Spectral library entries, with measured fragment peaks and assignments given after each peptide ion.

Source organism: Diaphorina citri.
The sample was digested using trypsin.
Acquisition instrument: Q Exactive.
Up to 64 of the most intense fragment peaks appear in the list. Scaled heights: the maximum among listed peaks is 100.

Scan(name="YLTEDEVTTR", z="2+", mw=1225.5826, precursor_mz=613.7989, moz=[86.097, 87.056, 91.054, 92.414, 98.705, 101.071, 104.053, 110.071, 120.081, 129.102, 136.075, 147.112, 157.133, 175.119, 203.102, 209.103, 231.096, 249.159, 277.154, 314.145, 332.197, 354.172, 377.158, 377.213, 378.202, 448.232, 468.062, 476.223, 476.283, 488.232, 523.258, 577.788, 596.305, 599.798, 605.329, 607.266, 647.004, 686.393, 720.346, 763.360, 849.393, 950.442, 1017.535, 1063.535], h=[36.1, 4.7, 5.9, 4.2, 4.1, 4.5, 6.5, 11.3, 4.8, 23.8, 100.0, 10.9, 6.9, 10.5, 5.6, 10.9, 5.3, 90.0, 23.6, 6.9, 6.3, 5.5, 7.1, 9.2, 4.9, 5.6, 4.6, 10.9, 10.3, 9.0, 5.9, 8.3, 5.8, 5.4, 11.0, 4.8, 5.3, 5.9, 23.2, 5.2, 15.4, 80.0, 9.6, 5.9], ann=["imm L/I", "", "", "", "", "", "", "", "", "", "imm Y", "", "", "y1", "int TT", "", "int TE", "a2", "b2", "", "", "", "", "y3", "b3", "", "", "", "y4", "", "y9-H2O^2", "", "", "", "y5", "", "", "", "y6", "", "y7", "y8", "", "y9"])
How sure: very strong, 99%